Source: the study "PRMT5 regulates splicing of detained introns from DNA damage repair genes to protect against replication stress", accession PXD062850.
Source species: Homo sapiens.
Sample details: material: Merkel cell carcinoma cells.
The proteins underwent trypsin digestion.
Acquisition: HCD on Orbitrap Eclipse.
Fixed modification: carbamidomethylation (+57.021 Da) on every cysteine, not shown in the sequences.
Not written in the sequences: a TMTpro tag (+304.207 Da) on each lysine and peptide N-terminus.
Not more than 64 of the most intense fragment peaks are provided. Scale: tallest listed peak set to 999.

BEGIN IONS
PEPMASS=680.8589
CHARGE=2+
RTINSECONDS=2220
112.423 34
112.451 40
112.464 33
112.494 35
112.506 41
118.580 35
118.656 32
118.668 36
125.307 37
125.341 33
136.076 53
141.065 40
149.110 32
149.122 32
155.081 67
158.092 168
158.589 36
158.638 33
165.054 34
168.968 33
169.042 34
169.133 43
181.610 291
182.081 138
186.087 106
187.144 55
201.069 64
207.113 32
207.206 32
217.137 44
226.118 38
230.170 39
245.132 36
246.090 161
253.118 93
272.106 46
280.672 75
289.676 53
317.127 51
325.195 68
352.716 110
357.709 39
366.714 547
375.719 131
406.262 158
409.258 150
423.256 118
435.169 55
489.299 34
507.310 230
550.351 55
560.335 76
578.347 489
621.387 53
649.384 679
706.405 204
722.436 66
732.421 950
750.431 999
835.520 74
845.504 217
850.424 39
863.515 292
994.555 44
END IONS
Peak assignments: [(136.076, "imm. Y"), (158.092, "int. NA-CO"), (182.081, "y1"), (186.087, "int. NA"), (217.137, "int. LM-CO"), (245.132, "int. LM"), (246.090, "int. MN"), (253.118, "y2"), (317.127, "int. MNA"), (406.262, "b1"), (489.299, "b2-H2O"), (507.310, "b2"), (550.351, "a3"), (560.335, "b3-H2O"), (578.347, "b3"), (621.387, "a4"), (649.384, "b4"), (722.436, "a5"), (732.421, "b5-H2O"), (750.431, "b5"), (835.520, "a6"), (845.504, "b6-H2O"), (863.515, "b6"), (994.555, "b7")]
Peptide matches:
1) TTAATLMNAY (prob. 99%)
Calculated monoisotopic mass: 1359.7029 Da; Precursor error: +0.3 ppm; Backbone bonds with an ion: 9 of 9; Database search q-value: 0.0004; Source protein: Kinesin-like protein KIF11 (KIF11, P52732); Species: Homo sapiens